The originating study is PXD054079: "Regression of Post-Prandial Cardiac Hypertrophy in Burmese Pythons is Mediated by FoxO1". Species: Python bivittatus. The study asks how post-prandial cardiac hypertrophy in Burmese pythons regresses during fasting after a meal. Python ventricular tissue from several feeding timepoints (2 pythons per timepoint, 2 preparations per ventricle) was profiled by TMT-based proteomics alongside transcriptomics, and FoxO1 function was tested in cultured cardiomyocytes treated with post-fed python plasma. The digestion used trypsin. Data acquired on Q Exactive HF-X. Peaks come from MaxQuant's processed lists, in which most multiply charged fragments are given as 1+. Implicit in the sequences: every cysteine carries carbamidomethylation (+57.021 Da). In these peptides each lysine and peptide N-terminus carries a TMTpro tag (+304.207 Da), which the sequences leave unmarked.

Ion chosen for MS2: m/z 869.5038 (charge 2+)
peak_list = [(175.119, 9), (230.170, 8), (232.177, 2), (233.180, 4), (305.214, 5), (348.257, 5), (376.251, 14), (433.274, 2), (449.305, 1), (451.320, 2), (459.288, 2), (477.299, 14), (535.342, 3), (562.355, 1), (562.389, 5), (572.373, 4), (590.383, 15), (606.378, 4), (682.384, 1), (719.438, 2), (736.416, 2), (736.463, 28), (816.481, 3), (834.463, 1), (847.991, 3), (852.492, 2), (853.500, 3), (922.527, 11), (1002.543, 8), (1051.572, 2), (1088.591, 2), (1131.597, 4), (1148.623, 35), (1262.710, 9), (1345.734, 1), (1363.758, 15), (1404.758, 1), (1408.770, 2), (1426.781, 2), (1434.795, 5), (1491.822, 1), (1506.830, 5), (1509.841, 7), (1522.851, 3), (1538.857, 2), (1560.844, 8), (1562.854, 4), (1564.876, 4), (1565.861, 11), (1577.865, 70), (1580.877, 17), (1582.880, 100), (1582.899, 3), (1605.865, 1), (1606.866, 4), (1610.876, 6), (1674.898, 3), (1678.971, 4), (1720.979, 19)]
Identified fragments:
ion	m/z
y1	175.119
y3	736.463
y5	922.527
y6	1051.572
y7	1148.623
b1	376.251
b2	477.299
b3	590.383
b5	816.481
b7	1002.543
y3-NH3	719.438
y4-NH3	834.463
y7-NH3	1131.597
y9-NH3	1345.734
b2-H2O	459.288
b3-H2O	572.373
a1	348.257
a2	449.305
a3	562.389
cleaved tag	305.214
Suggested sequence: ATLPEADKER
Probability: 99%
PTMs: only the fixed ones